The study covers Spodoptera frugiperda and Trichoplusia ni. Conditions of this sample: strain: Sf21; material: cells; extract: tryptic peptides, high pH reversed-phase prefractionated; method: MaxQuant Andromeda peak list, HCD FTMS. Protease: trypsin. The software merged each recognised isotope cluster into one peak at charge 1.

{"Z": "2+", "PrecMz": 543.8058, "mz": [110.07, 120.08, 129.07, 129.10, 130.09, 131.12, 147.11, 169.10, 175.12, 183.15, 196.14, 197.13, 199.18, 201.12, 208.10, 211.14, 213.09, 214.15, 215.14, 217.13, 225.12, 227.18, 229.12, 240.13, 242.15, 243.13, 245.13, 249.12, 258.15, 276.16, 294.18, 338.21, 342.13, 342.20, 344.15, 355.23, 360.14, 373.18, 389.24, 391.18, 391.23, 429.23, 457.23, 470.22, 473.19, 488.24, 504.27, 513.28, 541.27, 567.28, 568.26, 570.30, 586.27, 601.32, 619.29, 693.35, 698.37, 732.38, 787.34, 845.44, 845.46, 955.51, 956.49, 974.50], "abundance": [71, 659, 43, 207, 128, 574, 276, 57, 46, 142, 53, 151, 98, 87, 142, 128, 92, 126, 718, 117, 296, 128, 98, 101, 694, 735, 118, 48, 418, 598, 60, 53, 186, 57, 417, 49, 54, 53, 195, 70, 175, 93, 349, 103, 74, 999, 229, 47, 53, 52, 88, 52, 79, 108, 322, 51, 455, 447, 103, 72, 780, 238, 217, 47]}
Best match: IQILDDIEK
Estimated probability: 99%
Mods: none
Formula: C48H83N11O17
Mass error: +0.2 ppm
Matched intensity: 63%
Bond coverage: 7 of 8
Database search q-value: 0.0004
Order taken from the database: I1-Q2
Assigned peaks:
y1-18: 129.10
y1-17: 130.09
y1: 147.11
internal-IL-28: 199.18
internal-LD-28: 201.12
a2: 214.15
internal-IE-28: 215.14
b2-17: 225.12
internal-IL: 227.18
internal-LD: 229.12
b2: 242.15
internal-IE: 243.13
y2-18: 258.15
y2: 276.16
b3-17: 338.21
internal-ILD: 342.20
internal-LDD: 344.15
b3: 355.23
y3: 389.24
internal-ILDD: 457.23
internal-DDIE: 473.19
y4: 504.27
y5: 619.29
b6: 698.37
y6: 732.38
y7: 845.46
y8-18: 955.51
y8-17: 956.49